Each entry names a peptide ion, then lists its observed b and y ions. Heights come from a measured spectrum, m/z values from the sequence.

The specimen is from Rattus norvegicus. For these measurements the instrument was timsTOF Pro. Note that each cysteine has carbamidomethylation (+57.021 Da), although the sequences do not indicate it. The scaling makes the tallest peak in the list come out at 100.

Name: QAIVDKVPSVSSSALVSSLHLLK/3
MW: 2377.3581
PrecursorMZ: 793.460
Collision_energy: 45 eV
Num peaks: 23
260.197 40 y2
313.187 37 b3
373.281 20 y3
510.340 26 y4
527.282 35 b5
623.424 14 y5
649.851 49 b13++
685.370 40 b14++
710.456 12 y6
754.446 21 b7
797.488 100 y7
812.967 41 y16++
896.556 61 y8
938.531 26 b9
1003.549 25 b20++
1009.640 23 y9
1037.599 19 b10
1080.678 15 y10
1090.138 32 y21++
1167.710 27 y11
1254.742 22 y12
1341.774 20 y13
1369.732 10 b14

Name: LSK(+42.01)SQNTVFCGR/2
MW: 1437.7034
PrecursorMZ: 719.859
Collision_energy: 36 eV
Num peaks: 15
371.229 31 b3
392.171 26 y3
458.261 43 b4
539.240 65 y4
586.320 31 b5
638.308 72 y5
739.356 40 y6
853.398 62 y7
900.479 26 b8
981.457 43 y8
1047.547 47 b9
1068.489 100 y9
1207.578 40 b10
1238.595 8 y10
1325.627 8 y11

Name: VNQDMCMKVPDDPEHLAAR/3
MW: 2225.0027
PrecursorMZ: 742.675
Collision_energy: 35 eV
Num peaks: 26
214.119 100 b2
317.193 82 y3
397.219 98 y7++
454.733 77 y8++
457.204 50 b4
512.246 76 y9++
553.743 90 b9++
560.773 82 y10++
567.336 17 y5
588.245 79 b5
610.307 62 y11++
674.354 96 y12++
696.379 10 y6
717.297 39 b12++
739.875 66 y13++
793.432 45 y7
819.890 56 y14++
830.344 79 b14++
879.316 57 b7
885.410 49 y15++
908.458 22 y8
942.924 49 y16++
1006.953 47 y17++
1023.485 65 y9
1120.538 37 y10
1433.586 22 b12

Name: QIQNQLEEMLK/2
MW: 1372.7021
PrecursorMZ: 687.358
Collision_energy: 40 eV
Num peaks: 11
260.197 99 y2
391.237 60 y3
520.280 79 y4
612.310 42 b5
649.323 100 y5
725.394 54 b6
762.407 85 y6
890.465 68 y7
1004.508 57 y8
1132.567 65 y9
1227.604 67 b10

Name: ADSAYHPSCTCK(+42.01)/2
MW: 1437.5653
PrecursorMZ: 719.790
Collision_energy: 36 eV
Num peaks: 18
274.103 43 b3
345.140 68 b4
349.154 100 y2
450.202 83 y3
508.204 98 b5
610.232 68 y4
645.263 74 b6
697.264 16 y5
794.317 57 y6
829.348 54 b8
931.376 66 y7
989.378 42 b9
1090.426 36 b10
1094.439 7 y8
1165.476 14 y9
1250.457 48 b11
1252.509 12 y10
1367.536 7 y11

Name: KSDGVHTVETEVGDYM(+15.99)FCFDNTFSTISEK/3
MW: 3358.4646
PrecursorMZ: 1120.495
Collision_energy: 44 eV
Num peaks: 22
331.161 42 b3
363.182 62 b7++
363.187 77 y3
476.271 76 y4
577.319 38 y5
624.310 61 b6
664.351 25 y6
724.822 72 y12++
809.373 75 b15++
824.426 25 b8
882.891 100 b16++
953.469 26 b9
1026.510 36 y9
1054.516 63 b10
1088.964 31 y18++
1141.537 63 y10
1167.488 61 b20++
1288.606 25 y11
1318.064 56 y22++
1448.636 23 y12
1499.150 82 b26++
1542.666 49 b27++

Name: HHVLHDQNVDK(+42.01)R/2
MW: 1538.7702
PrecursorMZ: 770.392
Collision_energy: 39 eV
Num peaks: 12
275.125 70 b2
345.224 100 y2
374.194 74 b3
460.251 77 y3
487.278 61 b4
624.336 54 b5
739.363 60 b6
801.421 50 y6
916.448 80 y7
1053.507 83 y8
1166.591 22 y9
1265.660 11 y10

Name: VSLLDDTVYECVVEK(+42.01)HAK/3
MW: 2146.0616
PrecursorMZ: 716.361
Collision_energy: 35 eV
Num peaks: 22
300.192 96 b3
355.209 80 y3
413.276 36 b4
525.314 42 y4
643.330 43 b6
652.819 82 y10++
654.357 94 y5
702.353 77 y11++
744.377 50 b7
752.877 82 y12++
753.425 80 y6
810.390 61 y13++
843.446 34 b8
852.494 43 y7
867.904 66 y14++
924.446 86 y15++
980.988 69 y16++
1012.524 100 y8
1024.504 71 y17++
1141.567 50 y9
1304.630 34 y10
1403.699 19 y11

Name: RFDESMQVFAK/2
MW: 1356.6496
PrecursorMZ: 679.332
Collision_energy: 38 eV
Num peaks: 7
419.204 79 b3
592.345 25 y5
635.278 31 b5
766.319 53 b6
894.377 100 b7
993.446 55 b8
1140.514 36 b9

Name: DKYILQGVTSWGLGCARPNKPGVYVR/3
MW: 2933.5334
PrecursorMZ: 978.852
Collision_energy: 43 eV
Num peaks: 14
407.193 80 b3
459.258 89 b8++
520.277 72 b4
633.361 96 b5
761.419 50 b6
822.444 98 y15++
917.509 40 b8
1009.523 100 y18++
1087.568 30 y20++
1123.081 26 b20++
1151.597 59 y21++
1208.139 72 y22++
1264.681 74 y23++
1346.213 32 y24++

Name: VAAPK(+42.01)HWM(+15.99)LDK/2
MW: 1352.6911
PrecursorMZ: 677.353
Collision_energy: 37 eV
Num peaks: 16
242.150 62 b3
262.140 99 y2
375.224 100 y3
509.308 50 b5
522.259 57 y4
646.367 51 b6
708.339 54 y5
832.446 56 b7
845.397 87 y6
979.482 9 b8
1015.503 66 y7
1092.566 34 b9
1112.556 87 y8
1183.593 49 y9
1207.593 46 b10
1254.630 18 y10

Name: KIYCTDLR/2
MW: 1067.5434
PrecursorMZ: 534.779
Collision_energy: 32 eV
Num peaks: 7
288.203 60 y2
504.278 32 y4
664.308 72 y5
781.355 34 b6
827.372 100 y6
894.439 32 b7
940.456 49 y7

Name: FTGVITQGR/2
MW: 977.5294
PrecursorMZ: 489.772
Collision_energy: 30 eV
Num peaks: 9
249.123 17 b2
306.145 8 b3
360.199 8 y3
405.213 16 b4
461.247 46 y4
574.331 100 y5
673.399 15 y6
730.421 88 y7
831.468 30 y8